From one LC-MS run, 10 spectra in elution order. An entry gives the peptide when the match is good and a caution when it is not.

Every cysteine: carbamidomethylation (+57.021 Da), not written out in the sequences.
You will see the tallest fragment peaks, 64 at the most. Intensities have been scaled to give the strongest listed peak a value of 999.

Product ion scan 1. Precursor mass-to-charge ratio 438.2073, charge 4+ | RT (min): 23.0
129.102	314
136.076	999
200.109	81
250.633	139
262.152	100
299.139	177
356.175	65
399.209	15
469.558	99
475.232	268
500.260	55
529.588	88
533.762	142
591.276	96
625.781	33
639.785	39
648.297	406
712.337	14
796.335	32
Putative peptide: YYKNDGTRHDTHSR, probability 99%
Marked peaks: 136.08 immonium Y; 200.11 y3++; 250.63 y4++; 262.15 y2; 299.14 a2; 356.18 y9+++; 399.21 y3; 475.23 y12+++; 500.26 y4; 529.59 y13+++; 533.76 y9++; 591.28 y10++; 625.78 b10++; 639.79 y11-NH3++; 648.30 y11++

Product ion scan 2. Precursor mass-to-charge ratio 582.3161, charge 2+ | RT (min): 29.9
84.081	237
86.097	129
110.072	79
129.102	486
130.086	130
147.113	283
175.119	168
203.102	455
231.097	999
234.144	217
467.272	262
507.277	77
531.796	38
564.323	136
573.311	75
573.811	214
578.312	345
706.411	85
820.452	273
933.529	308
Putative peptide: TELNKATATSK, probability 99%
Marked peaks: 84.08 immonium K-NH3; 86.10 immonium L/I; 129.10 y1-H2O; 130.09 y1-NH3; 147.11 y1; 203.10 a2; 231.10 b2; 234.14 y2; 467.27 y9++; 507.28 y5; 531.80 y10++; 573.31 precursor-H2O++; 573.81 precursor-NH3++; 578.31 y6; 706.41 y7; 820.45 y8; 933.53 y9

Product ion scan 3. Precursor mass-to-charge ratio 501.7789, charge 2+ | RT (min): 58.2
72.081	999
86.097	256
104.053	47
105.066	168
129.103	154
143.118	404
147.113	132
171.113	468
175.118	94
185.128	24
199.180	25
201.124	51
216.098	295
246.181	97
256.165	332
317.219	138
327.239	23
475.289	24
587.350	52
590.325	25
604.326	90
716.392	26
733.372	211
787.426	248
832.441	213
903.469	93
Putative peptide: VAVEESGALK, probability 99%
Marked peaks: 72.08 immonium V; 86.10 immonium L/I; 129.10 y1-H2O; 143.12 a2; 147.11 y1; 171.11 b2; 185.13 int(AL); 216.10 int(SGA); 475.29 y5; 604.33 y6; 733.37 y7; 832.44 y8; 903.47 y9

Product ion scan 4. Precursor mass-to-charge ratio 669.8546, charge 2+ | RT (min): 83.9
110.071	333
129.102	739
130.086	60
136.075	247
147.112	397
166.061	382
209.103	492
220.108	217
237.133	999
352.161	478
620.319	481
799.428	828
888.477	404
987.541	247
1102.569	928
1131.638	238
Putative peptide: VHDVAETVDVVR, probability 90%
Marked peaks: 110.07 immonium H; 237.13 b2; 352.16 b3; 620.32 y11++; 799.43 y7-H2O; 888.48 y8; 987.54 y9; 1102.57 y10

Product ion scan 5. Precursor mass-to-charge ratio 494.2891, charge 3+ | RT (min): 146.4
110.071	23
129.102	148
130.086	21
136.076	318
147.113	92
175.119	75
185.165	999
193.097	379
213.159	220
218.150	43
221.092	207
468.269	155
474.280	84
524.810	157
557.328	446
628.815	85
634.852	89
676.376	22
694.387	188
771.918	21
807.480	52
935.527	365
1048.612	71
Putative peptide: LVGYLGAIHPELAK, probability 99%
Marked peaks: 110.07 immonium H; 129.10 y1-H2O; 130.09 y1-NH3; 136.08 immonium Y; 147.11 y1; 185.17 a2; 193.10 int(GY-CO); 213.16 b2; 218.15 y2; 221.09 int(GY); 468.27 y9++; 524.81 y10++; 557.33 y5; 634.85 y12++; 676.38 y6-H2O; 694.39 y6; 935.53 y9; 1048.61 y10

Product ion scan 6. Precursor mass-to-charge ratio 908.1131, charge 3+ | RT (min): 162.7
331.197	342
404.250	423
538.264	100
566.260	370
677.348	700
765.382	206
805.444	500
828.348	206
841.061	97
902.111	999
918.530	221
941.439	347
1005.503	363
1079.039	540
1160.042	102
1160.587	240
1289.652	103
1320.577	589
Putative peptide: ALEDHFDISYELENQIKGTDKEK, probability 90%
Marked peaks: 404.25 y3; 538.26 a5; 566.26 b5; 677.35 y6; 805.44 y7; 828.35 b7; 902.11 precursor-H2O+++; 918.53 y8; 941.44 b8; 1005.50 y17++; 1079.04 y18++; 1160.04 b20++; 1320.58 b11

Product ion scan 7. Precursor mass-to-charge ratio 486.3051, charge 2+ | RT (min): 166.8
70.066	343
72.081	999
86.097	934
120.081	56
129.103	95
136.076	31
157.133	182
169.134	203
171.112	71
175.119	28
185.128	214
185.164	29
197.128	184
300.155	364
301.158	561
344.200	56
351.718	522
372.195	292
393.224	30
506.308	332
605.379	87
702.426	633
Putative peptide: LGVPVIFAR, probability 50% / LGVPVLFAR, probability 50%
I/L variants: identical fragment masses.
Marked peaks for the leading candidate: 70.07 immonium P; 72.08 immonium V; 86.10 immonium L/I; 120.08 immonium F; 169.13 int(VP-CO); 171.11 b2; 175.12 y1; 197.13 int(VP); 351.72 y6++; 393.22 y3; 506.31 y4; 605.38 y5; 702.43 y6

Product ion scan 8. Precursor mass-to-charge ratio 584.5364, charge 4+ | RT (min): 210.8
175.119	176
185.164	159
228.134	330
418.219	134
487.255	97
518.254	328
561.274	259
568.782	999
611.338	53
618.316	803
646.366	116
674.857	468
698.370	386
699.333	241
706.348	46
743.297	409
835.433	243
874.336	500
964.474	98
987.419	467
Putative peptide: AEEHFEMLLVTAEHSWHLR, probability 99%
Marked peaks: 175.12 y1; 418.22 y6++; 487.26 int(EMLL); 518.25 y8++; 568.78 y9++; 611.34 y4; 618.32 y10++; 674.86 y11++; 698.37 y5; 743.30 b6; 835.43 y6; 874.34 b7; 964.47 y7; 987.42 b8

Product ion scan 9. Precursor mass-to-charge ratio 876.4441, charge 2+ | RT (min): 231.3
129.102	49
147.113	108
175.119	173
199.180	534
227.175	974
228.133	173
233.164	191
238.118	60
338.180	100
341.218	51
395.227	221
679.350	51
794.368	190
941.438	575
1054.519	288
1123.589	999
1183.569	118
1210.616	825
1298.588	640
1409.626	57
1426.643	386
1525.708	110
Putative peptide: LLVQDEIFDEFVER, probability 99%
Marked peaks: 175.12 y1; 199.18 a2; 227.18 b2; 228.13 int(VQ); 341.22 int(LVQ); 679.35 y5; 794.37 y6; 941.44 y7; 1054.52 y8; 1183.57 y9; 1298.59 y10; 1409.63 y11-NH3; 1426.64 y11; 1525.71 y12

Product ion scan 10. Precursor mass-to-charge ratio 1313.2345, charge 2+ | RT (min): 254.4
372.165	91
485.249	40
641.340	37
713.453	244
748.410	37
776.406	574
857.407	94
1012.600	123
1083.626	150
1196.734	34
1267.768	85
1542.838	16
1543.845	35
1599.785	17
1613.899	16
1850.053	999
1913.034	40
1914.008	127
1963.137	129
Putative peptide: YKGQWLPATEALAIAGLEPLTLAAK, probability 90%
Marked peaks: 372.17 int(GQW); 485.25 int(GQWL); 713.45 y7; 748.41 a6; 776.41 b6; 1012.60 y10; 1083.63 y11; 1196.73 y12; 1267.77 y13; 1542.84 b14; 1613.90 b15; 1850.05 y19; 1913.03 b18; 1963.14 y20

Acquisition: The sample under study is from Pseudomonas putida KT2440. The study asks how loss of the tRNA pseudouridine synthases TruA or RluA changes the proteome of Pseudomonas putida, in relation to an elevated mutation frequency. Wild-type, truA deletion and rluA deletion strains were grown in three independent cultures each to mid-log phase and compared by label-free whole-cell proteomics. Sample conditions: strain: PaW85 (KT2440 isogenic); material: whole cells; genotype: truA deletion; medium: M9 glucose + casamino acids; time: mid-log phase. Digestion of the proteins employed trypsin. Acquisition was done on LTQ Orbitrap XL.